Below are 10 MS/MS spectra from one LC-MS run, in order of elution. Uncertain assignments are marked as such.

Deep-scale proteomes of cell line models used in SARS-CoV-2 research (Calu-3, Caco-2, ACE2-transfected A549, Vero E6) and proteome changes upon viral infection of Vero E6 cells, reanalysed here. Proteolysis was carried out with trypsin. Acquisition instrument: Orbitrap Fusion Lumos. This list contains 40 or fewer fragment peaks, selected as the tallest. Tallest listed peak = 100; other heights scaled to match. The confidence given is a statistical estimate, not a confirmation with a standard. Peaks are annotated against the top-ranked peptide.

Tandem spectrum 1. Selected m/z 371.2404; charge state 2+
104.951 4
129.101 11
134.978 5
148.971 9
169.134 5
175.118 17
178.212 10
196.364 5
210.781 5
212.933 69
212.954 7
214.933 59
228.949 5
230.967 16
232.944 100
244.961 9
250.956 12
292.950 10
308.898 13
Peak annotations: none
Likeliest peptide: unidentified
Precursor neutral mass: 740.466 Da

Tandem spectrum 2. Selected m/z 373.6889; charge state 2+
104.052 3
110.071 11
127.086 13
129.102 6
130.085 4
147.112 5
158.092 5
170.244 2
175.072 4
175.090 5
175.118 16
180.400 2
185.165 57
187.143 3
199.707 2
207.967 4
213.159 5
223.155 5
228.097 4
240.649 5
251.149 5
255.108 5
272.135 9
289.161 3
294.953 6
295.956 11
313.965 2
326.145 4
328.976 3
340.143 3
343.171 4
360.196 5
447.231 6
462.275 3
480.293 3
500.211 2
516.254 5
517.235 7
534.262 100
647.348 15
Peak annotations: none
Likeliest peptide: unassigned
Precursor neutral mass: 745.363 Da

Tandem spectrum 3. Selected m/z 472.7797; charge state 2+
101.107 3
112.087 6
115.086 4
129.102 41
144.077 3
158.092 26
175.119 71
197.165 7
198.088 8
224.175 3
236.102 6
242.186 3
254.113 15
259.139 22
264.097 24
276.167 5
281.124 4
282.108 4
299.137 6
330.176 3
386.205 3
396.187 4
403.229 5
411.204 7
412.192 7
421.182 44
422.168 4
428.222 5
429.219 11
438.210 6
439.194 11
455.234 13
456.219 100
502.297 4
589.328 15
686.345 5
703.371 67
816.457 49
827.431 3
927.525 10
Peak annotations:
| m/z | ion |
|---|---|
| 175.119 | y1+ +R |
| 403.229 | y3+ +VE |
| 502.297 | y4+ +V |
| 589.328 | y5+ +S |
| 703.371 | y6+ +N |
| 816.457 | y7+ +L |
| 242.186 | b2+ +KL |
| 158.092 | y1-NH3+ |
| 386.205 | y3-NH3+ |
| 686.345 | y6-NH3+ |
| 224.175 | b2-H2O+ |
| 101.107 | a1+ |
| 112.087 | imm. R-NH3 |
Likeliest peptide: KLNSVVER
Estimated probability: 98%
Precursor neutral mass: 943.545 Da

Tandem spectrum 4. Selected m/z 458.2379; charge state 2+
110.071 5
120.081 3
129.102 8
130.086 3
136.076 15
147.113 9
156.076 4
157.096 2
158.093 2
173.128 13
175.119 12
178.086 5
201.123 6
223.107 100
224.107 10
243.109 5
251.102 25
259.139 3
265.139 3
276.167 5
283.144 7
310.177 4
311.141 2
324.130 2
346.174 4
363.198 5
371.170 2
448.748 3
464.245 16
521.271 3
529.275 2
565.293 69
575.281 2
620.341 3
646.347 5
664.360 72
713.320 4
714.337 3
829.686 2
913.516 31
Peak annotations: none
Likeliest peptide: no reliable match
Precursor neutral mass: 914.461 Da

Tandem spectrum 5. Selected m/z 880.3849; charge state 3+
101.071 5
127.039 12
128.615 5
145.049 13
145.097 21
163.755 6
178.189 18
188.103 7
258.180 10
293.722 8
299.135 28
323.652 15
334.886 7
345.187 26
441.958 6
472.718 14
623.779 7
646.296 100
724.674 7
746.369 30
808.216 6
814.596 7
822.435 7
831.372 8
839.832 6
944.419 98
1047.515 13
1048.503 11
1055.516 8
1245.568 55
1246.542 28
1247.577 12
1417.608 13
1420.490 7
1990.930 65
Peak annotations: none
Likeliest peptide: not identified
Precursor neutral mass: 2638.133 Da

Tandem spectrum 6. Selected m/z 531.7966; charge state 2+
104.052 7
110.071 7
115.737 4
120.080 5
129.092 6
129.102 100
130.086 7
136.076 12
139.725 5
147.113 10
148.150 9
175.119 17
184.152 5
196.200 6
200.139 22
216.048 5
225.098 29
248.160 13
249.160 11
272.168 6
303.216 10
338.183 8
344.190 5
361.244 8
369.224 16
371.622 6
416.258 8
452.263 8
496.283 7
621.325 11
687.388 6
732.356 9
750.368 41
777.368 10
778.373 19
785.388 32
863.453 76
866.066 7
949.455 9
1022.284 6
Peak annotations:
| m/z | ion |
|---|---|
| 147.113 | y1+ +K |
| 248.160 | y2+ +T |
| 361.244 | y3+ +I |
| 621.325 | y5+ +ME |
| 750.368 | y6+ +E |
| 863.453 | y7+ +I |
| 200.139 | b2+ +AK |
| 129.102 | y1-H2O+ |
| 130.086 | y1-NH3+ |
| 732.356 | y6-H2O+ |
| 104.052 | imm. M |
Likeliest peptide: AKIEMEITK
Estimated probability: 98%
Precursor neutral mass: 1061.579 Da

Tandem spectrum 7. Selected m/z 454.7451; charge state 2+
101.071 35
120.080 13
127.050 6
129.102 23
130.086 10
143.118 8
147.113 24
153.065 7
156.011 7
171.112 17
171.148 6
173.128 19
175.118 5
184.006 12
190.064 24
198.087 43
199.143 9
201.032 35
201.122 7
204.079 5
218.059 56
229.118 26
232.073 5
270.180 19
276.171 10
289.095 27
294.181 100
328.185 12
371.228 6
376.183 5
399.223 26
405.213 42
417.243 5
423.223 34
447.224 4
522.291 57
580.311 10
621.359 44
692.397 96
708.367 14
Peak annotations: none
Likeliest peptide: unidentified
Precursor neutral mass: 907.476 Da

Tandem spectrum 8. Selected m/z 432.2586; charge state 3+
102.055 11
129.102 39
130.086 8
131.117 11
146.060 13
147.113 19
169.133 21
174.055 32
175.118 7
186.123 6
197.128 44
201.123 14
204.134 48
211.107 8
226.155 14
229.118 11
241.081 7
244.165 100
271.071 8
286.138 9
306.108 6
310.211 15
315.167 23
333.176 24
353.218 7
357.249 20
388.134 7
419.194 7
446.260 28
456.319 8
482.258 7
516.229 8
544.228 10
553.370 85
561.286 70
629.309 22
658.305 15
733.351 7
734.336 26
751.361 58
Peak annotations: none
Likeliest peptide: no reliable match
Precursor neutral mass: 1293.754 Da

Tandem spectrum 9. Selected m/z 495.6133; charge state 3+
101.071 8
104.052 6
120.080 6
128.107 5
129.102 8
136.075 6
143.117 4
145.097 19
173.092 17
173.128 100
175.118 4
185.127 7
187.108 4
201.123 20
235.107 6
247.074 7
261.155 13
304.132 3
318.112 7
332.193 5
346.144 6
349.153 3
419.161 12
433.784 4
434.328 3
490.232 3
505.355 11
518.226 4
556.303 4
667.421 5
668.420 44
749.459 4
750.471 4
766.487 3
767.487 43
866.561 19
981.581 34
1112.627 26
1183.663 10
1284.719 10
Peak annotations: none
Likeliest peptide: no peptide assigned
Precursor neutral mass: 1483.818 Da

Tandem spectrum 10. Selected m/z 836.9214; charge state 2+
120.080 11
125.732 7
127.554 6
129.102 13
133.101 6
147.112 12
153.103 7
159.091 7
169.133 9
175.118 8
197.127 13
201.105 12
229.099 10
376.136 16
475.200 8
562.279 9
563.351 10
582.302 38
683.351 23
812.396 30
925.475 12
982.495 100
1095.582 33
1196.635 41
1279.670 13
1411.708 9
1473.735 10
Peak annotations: none
Likeliest peptide: unknown
Precursor neutral mass: 1671.828 Da